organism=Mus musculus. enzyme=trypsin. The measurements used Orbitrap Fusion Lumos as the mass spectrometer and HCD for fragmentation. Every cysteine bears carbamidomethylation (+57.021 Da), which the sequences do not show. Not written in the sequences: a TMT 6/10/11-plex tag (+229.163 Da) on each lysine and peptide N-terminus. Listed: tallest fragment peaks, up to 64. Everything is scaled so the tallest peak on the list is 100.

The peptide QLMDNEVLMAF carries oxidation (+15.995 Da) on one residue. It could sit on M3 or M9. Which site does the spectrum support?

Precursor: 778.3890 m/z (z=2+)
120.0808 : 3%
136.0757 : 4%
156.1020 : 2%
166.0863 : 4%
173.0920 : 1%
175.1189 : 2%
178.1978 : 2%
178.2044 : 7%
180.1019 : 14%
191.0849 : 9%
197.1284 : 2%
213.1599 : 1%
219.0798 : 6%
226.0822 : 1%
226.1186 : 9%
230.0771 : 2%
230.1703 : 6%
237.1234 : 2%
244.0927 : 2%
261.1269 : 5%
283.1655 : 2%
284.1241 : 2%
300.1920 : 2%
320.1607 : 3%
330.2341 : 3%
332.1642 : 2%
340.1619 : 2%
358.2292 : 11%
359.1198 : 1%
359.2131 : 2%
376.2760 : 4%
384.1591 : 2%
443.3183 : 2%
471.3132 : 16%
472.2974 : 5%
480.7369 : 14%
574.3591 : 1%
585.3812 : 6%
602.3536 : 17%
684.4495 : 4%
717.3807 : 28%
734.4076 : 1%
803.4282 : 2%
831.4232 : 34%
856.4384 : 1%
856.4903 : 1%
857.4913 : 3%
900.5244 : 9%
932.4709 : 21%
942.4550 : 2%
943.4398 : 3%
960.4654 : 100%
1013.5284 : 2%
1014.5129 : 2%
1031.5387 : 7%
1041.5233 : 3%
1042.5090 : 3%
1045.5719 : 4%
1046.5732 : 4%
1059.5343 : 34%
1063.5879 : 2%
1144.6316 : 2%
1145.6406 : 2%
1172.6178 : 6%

The site is M9: QLMDNEVLM[+15.9949]AF. Looking at b5 at 831.4232, b6 at 960.4654 and b7 at 1059.5343, the match is with M9, not with M3.

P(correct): 0.99
Peak identities:
960.4654 → b6
831.4232 → b5
1059.5343 → b7
717.3807 → b4
932.4709 → a6
602.3536 → b3
471.3132 → b2
358.2292 → b1
191.0849 → internal M[+15.9949]A-CO
1031.5387 → a7
230.1703 → tag ion
219.0798 → internal M[+15.9949]A
1172.6178 → b8
261.1269 → internal LM[+15.9949]
166.0863 → y1
943.4398 → b6-NH3
120.0808 → Imm-F
320.1607 → y3-CH4SO
1041.5233 → b7-H2O
330.2341 → a1
1042.5090 → b7-NH3
443.3183 → a2
237.1234 → y2
942.4550 → b6-H2O
384.1591 → y3
803.4282 → a5
244.0927 → internal NE
1145.6406 → a8 iso1
1144.6316 → a8
332.1642 → internal LM[+15.9949]A
230.0771 → internal DN
359.1198 → internal DNE
213.1599 → internal VL
574.3591 → a3
226.0822 → internal NE-H2O